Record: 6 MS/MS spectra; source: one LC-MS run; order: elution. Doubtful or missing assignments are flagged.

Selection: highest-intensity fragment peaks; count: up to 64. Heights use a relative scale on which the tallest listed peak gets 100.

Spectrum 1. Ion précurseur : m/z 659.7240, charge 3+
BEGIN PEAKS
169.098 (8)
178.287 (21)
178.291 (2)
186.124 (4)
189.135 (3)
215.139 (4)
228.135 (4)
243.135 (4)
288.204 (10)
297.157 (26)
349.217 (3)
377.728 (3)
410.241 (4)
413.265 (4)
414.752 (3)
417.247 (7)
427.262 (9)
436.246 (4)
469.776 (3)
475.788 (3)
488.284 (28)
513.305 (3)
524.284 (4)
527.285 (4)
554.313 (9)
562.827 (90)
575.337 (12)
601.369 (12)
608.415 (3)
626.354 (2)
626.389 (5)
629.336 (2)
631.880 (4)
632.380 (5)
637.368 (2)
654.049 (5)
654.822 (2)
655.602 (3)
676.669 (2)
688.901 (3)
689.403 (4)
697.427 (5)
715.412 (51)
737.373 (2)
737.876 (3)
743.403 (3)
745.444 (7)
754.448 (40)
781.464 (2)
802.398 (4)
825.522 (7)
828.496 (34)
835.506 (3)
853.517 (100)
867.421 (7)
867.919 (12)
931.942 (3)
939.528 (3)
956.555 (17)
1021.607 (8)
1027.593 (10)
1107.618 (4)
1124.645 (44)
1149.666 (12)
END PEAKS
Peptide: KVVADIAGVPAQINIAEVR(+14.02) (0.80); or KVVADIAGVPAQINIAE(+14.02)VR (0.10)
The doubt is over which residue is modified.
Protein match: Small ribosomal subunit protein uS3 (rpsC, P0A7V5)
Annotation for the first candidate:
BEGIN PEAKS
169.098 (8) <int PA>
178.287 (21) <n/a>
178.291 (2) <n/a>
186.124 (4) <n/a>
189.135 (3) <y1>
215.139 (4) <n/a>
228.135 (4) <int IN>
243.135 (4) <n/a>
288.204 (10) <y2>
297.157 (26) <int PAQ>
349.217 (3) <b7^2>
377.728 (3) <b8^2>
410.241 (4) <int PAQI>
413.265 (4) <n/a>
414.752 (3) <y7^2>
417.247 (7) <y3>
427.262 (9) <b9^2>
436.246 (4) <n/a>
469.776 (3) <y8-H2O^2>
475.788 (3) <b10^2>
488.284 (28) <y4>
513.305 (3) <b5>
524.284 (4) <int PAQIN>
527.285 (4) <n/a>
554.313 (9) <y10-NH3^2>
562.827 (90) <y10^2>
575.337 (12) <b12^2>
601.369 (12) <y5>
608.415 (3) <n/a>
626.354 (2) <n/a>
626.389 (5) <b6>
629.336 (2) <n/a>
631.880 (4) <b13^2>
632.380 (5) <b13^2 isotope>
637.368 (2) <int PAQINI>
654.049 (5) <parent-NH3^3>
654.822 (2) <n/a>
655.602 (3) <n/a>
676.669 (2) <n/a>
688.901 (3) <b14^2>
689.403 (4) <b14^2 isotope>
697.427 (5) <b7>
715.412 (51) <y6>
737.373 (2) <n/a>
737.876 (3) <n/a>
743.403 (3) <n/a>
745.444 (7) <b15^2>
754.448 (40) <b8>
781.464 (2) <n/a>
802.398 (4) <n/a>
825.522 (7) <a9>
828.496 (34) <y7>
835.506 (3) <b9-H2O>
853.517 (100) <b9>
867.421 (7) <n/a>
867.919 (12) <n/a>
931.942 (3) <n/a>
939.528 (3) <y8-NH3>
956.555 (17) <y8>
1021.607 (8) <b11>
1027.593 (10) <y9>
1107.618 (4) <y10-NH3>
1124.645 (44) <y10>
1149.666 (12) <b12>
END PEAKS

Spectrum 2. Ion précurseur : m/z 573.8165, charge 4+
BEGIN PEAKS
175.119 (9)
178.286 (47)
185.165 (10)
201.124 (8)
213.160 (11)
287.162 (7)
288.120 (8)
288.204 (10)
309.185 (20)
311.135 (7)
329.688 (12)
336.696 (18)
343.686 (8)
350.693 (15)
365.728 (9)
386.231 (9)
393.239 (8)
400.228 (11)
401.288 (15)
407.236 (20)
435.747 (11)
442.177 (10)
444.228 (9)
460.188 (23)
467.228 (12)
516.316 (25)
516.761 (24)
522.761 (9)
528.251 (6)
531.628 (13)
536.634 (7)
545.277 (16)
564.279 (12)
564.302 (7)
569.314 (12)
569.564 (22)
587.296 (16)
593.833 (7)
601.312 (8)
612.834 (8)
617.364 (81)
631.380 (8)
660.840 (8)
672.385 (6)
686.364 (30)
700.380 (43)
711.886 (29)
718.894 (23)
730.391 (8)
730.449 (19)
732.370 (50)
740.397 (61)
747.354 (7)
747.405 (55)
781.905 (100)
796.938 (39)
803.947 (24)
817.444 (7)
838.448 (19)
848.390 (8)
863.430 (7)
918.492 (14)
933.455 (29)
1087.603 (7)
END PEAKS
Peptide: GE(+14.02)RPFVLGPTHEEVITDLIR (0.55); or GER(+14.02)PFVLGPTHEEVITDLIR (0.30); or something else (0.15)
The doubt is over which residue is modified.
Protein match: Proline--tRNA ligase (proS, Q8X8W2)
Annotation for the first candidate:
BEGIN PEAKS
175.119 (9) <y1>
178.286 (47) <n/a>
185.165 (10) <int VL-CO>
201.124 (8) <n/a>
213.160 (11) <int VL>
287.162 (7) <n/a>
288.120 (8) <n/a>
288.204 (10) <y2>
309.185 (20) <y5^2>
311.135 (7) <n/a>
329.688 (12) <n/a>
336.696 (18) <n/a>
343.686 (8) <n/a>
350.693 (15) <b6^2>
365.728 (9) <y6^2>
386.231 (9) <n/a>
393.239 (8) <n/a>
400.228 (11) <n/a>
401.288 (15) <y3>
407.236 (20) <b7^2>
435.747 (11) <b8^2>
442.177 (10) <n/a>
444.228 (9) <n/a>
460.188 (23) <n/a>
467.228 (12) <n/a>
516.316 (25) <y4>
516.761 (24) <n/a>
522.761 (9) <n/a>
528.251 (6) <n/a>
531.628 (13) <y14^3>
536.634 (7) <n/a>
545.277 (16) <n/a>
564.279 (12) <n/a>
564.302 (7) <n/a>
569.314 (12) <parent-H2O^4>
569.564 (22) <parent-NH3^4>
587.296 (16) <n/a>
593.833 (7) <n/a>
601.312 (8) <b5>
612.834 (8) <y10^2>
617.364 (81) <y5>
631.380 (8) <n/a>
660.840 (8) <n/a>
672.385 (6) <a6>
686.364 (30) <n/a>
700.380 (43) <b6>
711.886 (29) <y12^2>
718.894 (23) <n/a>
730.391 (8) <n/a>
730.449 (19) <y6>
732.370 (50) <b13^2>
740.397 (61) <y13^2>
747.354 (7) <n/a>
747.405 (55) <n/a>
781.905 (100) <b14^2>
796.938 (39) <y14^2>
803.947 (24) <n/a>
817.444 (7) <n/a>
838.448 (19) <b15^2>
848.390 (8) <n/a>
863.430 (7) <n/a>
918.492 (14) <n/a>
933.455 (29) <n/a>
1087.603 (7) <y9>
END PEAKS

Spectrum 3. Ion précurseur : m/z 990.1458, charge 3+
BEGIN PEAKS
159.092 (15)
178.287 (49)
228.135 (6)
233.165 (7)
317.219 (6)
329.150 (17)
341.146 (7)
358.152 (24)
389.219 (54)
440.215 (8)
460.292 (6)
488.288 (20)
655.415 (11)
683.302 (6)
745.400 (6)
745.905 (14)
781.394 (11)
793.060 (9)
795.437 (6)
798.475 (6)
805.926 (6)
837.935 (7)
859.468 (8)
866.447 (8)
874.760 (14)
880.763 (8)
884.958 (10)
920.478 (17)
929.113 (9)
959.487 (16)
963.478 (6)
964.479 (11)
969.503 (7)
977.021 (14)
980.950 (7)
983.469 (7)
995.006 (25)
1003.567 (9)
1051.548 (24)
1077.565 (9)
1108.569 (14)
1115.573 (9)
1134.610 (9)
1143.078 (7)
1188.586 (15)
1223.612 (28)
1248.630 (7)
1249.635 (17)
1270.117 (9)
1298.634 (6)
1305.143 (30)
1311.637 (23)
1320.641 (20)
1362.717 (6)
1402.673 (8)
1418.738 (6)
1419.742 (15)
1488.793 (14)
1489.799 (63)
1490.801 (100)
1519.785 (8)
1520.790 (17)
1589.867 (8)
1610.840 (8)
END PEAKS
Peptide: STIFVQSHVPEHAQLGWALNC(+57.02)YTYF (0.90)
Modifications: carbamidomethylation on C21
Cleavages seen: 10 of 24
Protein match: Tryptophan--tRNA ligase (trpS, P67589)
Annotation:
BEGIN PEAKS
159.092 (15) <imm. W>
178.287 (49) <n/a>
228.135 (6) <n/a>
233.165 (7) <n/a>
317.219 (6) <n/a>
329.150 (17) <y2>
341.146 (7) <n/a>
358.152 (24) <n/a>
389.219 (54) <n/a>
440.215 (8) <n/a>
460.292 (6) <n/a>
488.288 (20) <int IFVQ>
655.415 (11) <n/a>
683.302 (6) <n/a>
745.400 (6) <n/a>
745.905 (14) <n/a>
781.394 (11) <b14^2>
793.060 (9) <n/a>
795.437 (6) <n/a>
798.475 (6) <n/a>
805.926 (6) <n/a>
837.935 (7) <b15^2>
859.468 (8) <n/a>
866.447 (8) <b16^2>
874.760 (14) <n/a>
880.763 (8) <n/a>
884.958 (10) <n/a>
920.478 (17) <n/a>
929.113 (9) <n/a>
959.487 (16) <b17^2>
963.478 (6) <n/a>
964.479 (11) <n/a>
969.503 (7) <n/a>
977.021 (14) <n/a>
980.950 (7) <n/a>
983.469 (7) <n/a>
995.006 (25) <b18^2>
1003.567 (9) <n/a>
1051.548 (24) <b19^2>
1077.565 (9) <n/a>
1108.569 (14) <b20^2>
1115.573 (9) <n/a>
1134.610 (9) <n/a>
1143.078 (7) <n/a>
1188.586 (15) <b21^2>
1223.612 (28) <n/a>
1248.630 (7) <n/a>
1249.635 (17) <n/a>
1270.117 (9) <b22^2>
1298.634 (6) <n/a>
1305.143 (30) <n/a>
1311.637 (23) <b23-H2O^2>
1320.641 (20) <b23^2>
1362.717 (6) <n/a>
1402.673 (8) <n/a>
1418.738 (6) <n/a>
1419.742 (15) <n/a>
1488.793 (14) <n/a>
1489.799 (63) <n/a>
1490.801 (100) <n/a>
1519.785 (8) <n/a>
1520.790 (17) <n/a>
1589.867 (8) <n/a>
1610.840 (8) <n/a>
END PEAKS

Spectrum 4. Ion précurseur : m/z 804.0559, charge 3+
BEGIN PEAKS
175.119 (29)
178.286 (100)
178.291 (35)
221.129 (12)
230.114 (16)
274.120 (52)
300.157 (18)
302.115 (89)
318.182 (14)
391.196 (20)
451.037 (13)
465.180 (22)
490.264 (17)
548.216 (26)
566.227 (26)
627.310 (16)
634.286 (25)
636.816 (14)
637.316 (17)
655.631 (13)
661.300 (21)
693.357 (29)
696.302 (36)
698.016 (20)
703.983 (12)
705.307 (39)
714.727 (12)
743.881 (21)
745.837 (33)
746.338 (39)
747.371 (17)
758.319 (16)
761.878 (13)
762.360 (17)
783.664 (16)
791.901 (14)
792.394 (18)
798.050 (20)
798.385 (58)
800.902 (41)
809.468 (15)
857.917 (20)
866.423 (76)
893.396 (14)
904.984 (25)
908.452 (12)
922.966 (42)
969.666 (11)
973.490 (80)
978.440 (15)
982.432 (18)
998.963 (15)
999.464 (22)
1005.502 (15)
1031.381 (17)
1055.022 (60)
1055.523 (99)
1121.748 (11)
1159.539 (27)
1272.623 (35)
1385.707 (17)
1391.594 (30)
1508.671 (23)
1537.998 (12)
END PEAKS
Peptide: DWYTLMNTIIN(-17.03)GSASEADAARK (0.40); or something else (0.60)
Annotation:
BEGIN PEAKS
175.119 (29) <n/a>
178.286 (100) <n/a>
178.291 (35) <n/a>
221.129 (12) <n/a>
230.114 (16) <n/a>
274.120 (52) <a2>
300.157 (18) <n/a>
302.115 (89) <b2>
318.182 (14) <n/a>
391.196 (20) <n/a>
451.037 (13) <n/a>
465.180 (22) <b3>
490.264 (17) <n/a>
548.216 (26) <b4-H2O>
566.227 (26) <b4>
627.310 (16) <n/a>
634.286 (25) <n/a>
636.816 (14) <y13^2>
637.316 (17) <y13^2 isotope>
655.631 (13) <n/a>
661.300 (21) <b5-H2O>
693.357 (29) <y14^2>
696.302 (36) <n/a>
698.016 (20) <n/a>
703.983 (12) <n/a>
705.307 (39) <n/a>
714.727 (12) <n/a>
743.881 (21) <y15^2>
745.837 (33) <n/a>
746.338 (39) <n/a>
747.371 (17) <n/a>
758.319 (16) <n/a>
761.878 (13) <n/a>
762.360 (17) <n/a>
783.664 (16) <n/a>
791.901 (14) <y16-H2O^2>
792.394 (18) <y16-NH3^2>
798.050 (20) <parent-H2O^3>
798.385 (58) <parent-NH3^3>
800.902 (41) <y16^2>
809.468 (15) <n/a>
857.917 (20) <y17-NH3^2>
866.423 (76) <y17^2>
893.396 (14) <n/a>
904.984 (25) <n/a>
908.452 (12) <n/a>
922.966 (42) <y18^2>
969.666 (11) <n/a>
973.490 (80) <y19^2>
978.440 (15) <n/a>
982.432 (18) <n/a>
998.963 (15) <n/a>
999.464 (22) <n/a>
1005.502 (15) <y10>
1031.381 (17) <n/a>
1055.022 (60) <y20^2>
1055.523 (99) <y20^2 isotope>
1121.748 (11) <n/a>
1159.539 (27) <y12>
1272.623 (35) <y13>
1385.707 (17) <y14>
1391.594 (30) <n/a>
1508.671 (23) <n/a>
1537.998 (12) <n/a>
END PEAKS

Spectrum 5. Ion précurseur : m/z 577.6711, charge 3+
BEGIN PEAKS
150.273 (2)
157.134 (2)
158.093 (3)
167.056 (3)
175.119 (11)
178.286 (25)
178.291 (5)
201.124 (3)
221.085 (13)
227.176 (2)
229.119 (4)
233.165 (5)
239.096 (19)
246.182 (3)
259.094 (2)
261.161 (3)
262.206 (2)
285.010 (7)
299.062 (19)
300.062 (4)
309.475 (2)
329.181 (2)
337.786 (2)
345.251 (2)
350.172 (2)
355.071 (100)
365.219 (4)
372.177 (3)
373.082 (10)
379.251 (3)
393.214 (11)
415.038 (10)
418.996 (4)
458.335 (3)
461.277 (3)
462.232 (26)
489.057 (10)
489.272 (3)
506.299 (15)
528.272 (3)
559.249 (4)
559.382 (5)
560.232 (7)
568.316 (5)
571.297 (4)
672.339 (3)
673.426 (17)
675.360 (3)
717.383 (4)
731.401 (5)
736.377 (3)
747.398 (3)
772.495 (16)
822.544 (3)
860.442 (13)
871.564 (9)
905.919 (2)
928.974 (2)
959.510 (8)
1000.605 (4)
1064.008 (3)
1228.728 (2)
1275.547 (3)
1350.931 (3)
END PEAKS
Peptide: LFEVE(+14.02)VEVVNTLVVK (0.75); or LFE(+14.02)VEVEVVNTLVVK (0.10); or something else (0.15)
The doubt is over which residue is modified.
Protein match: Large ribosomal subunit protein uL23 (rplW, P0ADZ2)
Annotation for the first candidate:
BEGIN PEAKS
150.273 (2) <n/a>
157.134 (2) <n/a>
158.093 (3) <n/a>
167.056 (3) <n/a>
175.119 (11) <n/a>
178.286 (25) <n/a>
178.291 (5) <n/a>
201.124 (3) <n/a>
221.085 (13) <n/a>
227.176 (2) <n/a>
229.119 (4) <n/a>
233.165 (5) <a2>
239.096 (19) <n/a>
246.182 (3) <y2>
259.094 (2) <n/a>
261.161 (3) <b2>
262.206 (2) <n/a>
285.010 (7) <n/a>
299.062 (19) <n/a>
300.062 (4) <n/a>
309.475 (2) <n/a>
329.181 (2) <n/a>
337.786 (2) <n/a>
345.251 (2) <y3>
350.172 (2) <n/a>
355.071 (100) <n/a>
365.219 (4) <n/a>
372.177 (3) <n/a>
373.082 (10) <n/a>
379.251 (3) <n/a>
393.214 (11) <n/a>
415.038 (10) <n/a>
418.996 (4) <n/a>
458.335 (3) <y4>
461.277 (3) <a4>
462.232 (26) <n/a>
489.057 (10) <n/a>
489.272 (3) <b4>
506.299 (15) <n/a>
528.272 (3) <n/a>
559.249 (4) <n/a>
559.382 (5) <y5>
560.232 (7) <n/a>
568.316 (5) <n/a>
571.297 (4) <n/a>
672.339 (3) <n/a>
673.426 (17) <y6>
675.360 (3) <n/a>
717.383 (4) <n/a>
731.401 (5) <b6>
736.377 (3) <n/a>
747.398 (3) <n/a>
772.495 (16) <y7>
822.544 (3) <n/a>
860.442 (13) <b7>
871.564 (9) <y8>
905.919 (2) <n/a>
928.974 (2) <n/a>
959.510 (8) <b8>
1000.605 (4) <y9>
1064.008 (3) <n/a>
1228.728 (2) <n/a>
1275.547 (3) <n/a>
1350.931 (3) <n/a>
END PEAKS

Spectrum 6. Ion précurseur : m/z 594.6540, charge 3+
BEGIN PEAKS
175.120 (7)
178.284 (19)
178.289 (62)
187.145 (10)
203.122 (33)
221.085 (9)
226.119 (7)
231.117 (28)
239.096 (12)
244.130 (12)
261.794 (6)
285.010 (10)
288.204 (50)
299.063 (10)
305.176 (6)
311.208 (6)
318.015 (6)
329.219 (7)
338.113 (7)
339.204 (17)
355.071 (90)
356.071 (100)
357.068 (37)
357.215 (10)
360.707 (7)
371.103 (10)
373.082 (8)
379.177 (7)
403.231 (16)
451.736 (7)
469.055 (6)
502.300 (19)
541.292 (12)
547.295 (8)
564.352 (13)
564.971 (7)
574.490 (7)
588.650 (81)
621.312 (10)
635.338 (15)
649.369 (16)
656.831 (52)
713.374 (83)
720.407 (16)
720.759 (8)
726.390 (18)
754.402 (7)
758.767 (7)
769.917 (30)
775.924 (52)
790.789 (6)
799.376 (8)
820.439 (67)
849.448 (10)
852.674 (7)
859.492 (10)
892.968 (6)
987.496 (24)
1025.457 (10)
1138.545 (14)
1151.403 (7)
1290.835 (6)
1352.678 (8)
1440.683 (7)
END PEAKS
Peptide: AATILAEQLEAFVDLR plus a sodium ion in place of a proton (+21.982 Da), site not determined (0.90)
Protein match: DNA-directed RNA polymerase subunit alpha (rpoA, P0A7Z6)
Annotation:
BEGIN PEAKS
175.120 (7) <y1>
178.284 (19) <n/a>
178.289 (62) <n/a>
187.145 (10) <n/a>
203.122 (33) <n/a>
221.085 (9) <n/a>
226.119 (7) <b3-H2O>
231.117 (28) <n/a>
239.096 (12) <n/a>
244.130 (12) <b3>
261.794 (6) <n/a>
285.010 (10) <n/a>
288.204 (50) <y2>
299.063 (10) <n/a>
305.176 (6) <n/a>
311.208 (6) <n/a>
318.015 (6) <n/a>
329.219 (7) <a4>
338.113 (7) <n/a>
339.204 (17) <b4-H2O>
355.071 (90) <n/a>
356.071 (100) <n/a>
357.068 (37) <n/a>
357.215 (10) <b4>
360.707 (7) <y6^2>
371.103 (10) <n/a>
373.082 (8) <n/a>
379.177 (7) <n/a>
403.231 (16) <y3>
451.736 (7) <n/a>
469.055 (6) <n/a>
502.300 (19) <y4>
541.292 (12) <n/a>
547.295 (8) <y14^3>
564.352 (13) <n/a>
564.971 (7) <n/a>
574.490 (7) <n/a>
588.650 (81) <parent-H2O^3>
621.312 (10) <y10^2>
635.338 (15) <n/a>
649.369 (16) <y5>
656.831 (52) <y11^2>
713.374 (83) <y12^2>
720.407 (16) <y6>
720.759 (8) <n/a>
726.390 (18) <n/a>
754.402 (7) <n/a>
758.767 (7) <n/a>
769.917 (30) <y13^2>
775.924 (52) <n/a>
790.789 (6) <n/a>
799.376 (8) <n/a>
820.439 (67) <y14^2>
849.448 (10) <y7>
852.674 (7) <n/a>
859.492 (10) <n/a>
892.968 (6) <n/a>
987.496 (24) <n/a>
1025.457 (10) <n/a>
1138.545 (14) <n/a>
1151.403 (7) <n/a>
1290.835 (6) <n/a>
1352.678 (8) <n/a>
1440.683 (7) <n/a>
END PEAKS

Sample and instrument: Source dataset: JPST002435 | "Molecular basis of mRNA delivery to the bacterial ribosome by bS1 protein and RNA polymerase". The sample derives from Escherichia coli. Proteins were digested with trypsin. Fragmentation was carried out by HCD, with Orbitrap Fusion Lumos as the instrument.